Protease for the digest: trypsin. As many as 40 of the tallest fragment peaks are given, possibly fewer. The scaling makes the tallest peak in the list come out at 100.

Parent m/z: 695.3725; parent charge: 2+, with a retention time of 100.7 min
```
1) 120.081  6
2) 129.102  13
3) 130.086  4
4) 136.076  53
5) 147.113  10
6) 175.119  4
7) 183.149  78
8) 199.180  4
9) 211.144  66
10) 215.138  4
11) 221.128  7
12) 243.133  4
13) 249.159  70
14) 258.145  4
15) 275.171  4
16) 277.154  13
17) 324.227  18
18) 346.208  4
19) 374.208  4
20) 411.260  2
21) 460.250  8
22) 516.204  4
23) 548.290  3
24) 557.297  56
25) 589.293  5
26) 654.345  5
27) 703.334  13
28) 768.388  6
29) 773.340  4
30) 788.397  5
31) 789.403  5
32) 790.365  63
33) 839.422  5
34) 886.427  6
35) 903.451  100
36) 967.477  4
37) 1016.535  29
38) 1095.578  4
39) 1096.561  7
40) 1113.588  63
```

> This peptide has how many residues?
The peptide is 12 residues long.

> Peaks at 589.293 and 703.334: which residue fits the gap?
Here the gap is 114.041, a match for asparagine (N) with its residue mass of 114.043.

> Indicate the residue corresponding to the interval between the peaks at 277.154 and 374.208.
It works out to 97.054, which fits proline (P) (residue mass 97.053).

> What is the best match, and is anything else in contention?
YLPLLSNENAQK
Reliability: very strong, 99%

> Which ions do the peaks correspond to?
903.451 y8+ | 183.149 internal-LP-CO | 249.159 a2+ | 211.144 internal-LP | 790.365 y7+ | 1113.588 y10+ | 557.297 y10++ | 136.076 immonium Y | 1016.535 y9+ | 324.227 internal-LPL | 703.334 y6+ | 129.102 y1-H2O+ | 277.154 b2+ | 147.113 y1+ | 460.250 y4+ | 1096.561 y10-NH3+ | 886.427 y8-NH3+ | 589.293 y5+ | 654.345 internal-PLLSNE | 130.086 y1-NH3+ | 258.145 y2-NH3+ | 1095.578 y10-H2O+ | 346.208 y3+ | 275.171 y2+ | 374.208 b3+ | 773.340 y7-NH3+ | 548.290 y10-H2O++ | 411.260 internal-PLLS